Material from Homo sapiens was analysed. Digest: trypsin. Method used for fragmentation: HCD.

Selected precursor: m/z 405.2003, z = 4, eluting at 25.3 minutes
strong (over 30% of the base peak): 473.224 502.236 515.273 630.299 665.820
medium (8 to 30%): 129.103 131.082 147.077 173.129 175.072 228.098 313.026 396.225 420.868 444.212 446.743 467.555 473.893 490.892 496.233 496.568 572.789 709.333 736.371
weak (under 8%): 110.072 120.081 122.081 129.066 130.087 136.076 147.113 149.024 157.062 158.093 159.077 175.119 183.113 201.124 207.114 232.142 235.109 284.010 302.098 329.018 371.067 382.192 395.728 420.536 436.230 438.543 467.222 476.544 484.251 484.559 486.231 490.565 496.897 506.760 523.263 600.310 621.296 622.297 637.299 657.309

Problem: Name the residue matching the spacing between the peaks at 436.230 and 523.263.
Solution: The separation is 87.033, consistent with serine (S) at residue mass 87.032.

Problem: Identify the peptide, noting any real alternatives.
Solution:
1. LSSADDHRVNSGFGR (prob. 0.99)

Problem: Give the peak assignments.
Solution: 515.273 y9++ | 630.299 y11++ | 665.820 y12++ | 473.224 y13+++ | 502.236 y14+++ | 147.077 int SS-CO | 572.789 y10++ | 444.212 y12+++ | 175.072 int SS | 131.082 int SA-CO | 173.129 a2 | 446.743 y8++ | 709.333 y13++ | 736.371 y7 | 506.760 y9-NH3++ | 157.062 int SS-H2O | 657.309 y12-NH3++ | 159.077 int SA | 523.263 y5 | 382.192 y10+++ | 420.536 y11+++ | 120.081 F immonium | 436.230 y4 | 621.296 y11-H2O++ | 175.119 y1 | 232.142 y2 | 201.124 b2 | 302.098 int ADD | 110.072 H immonium | 158.093 y1-NH3 | 183.113 b2-H2O

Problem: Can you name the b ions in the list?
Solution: b2.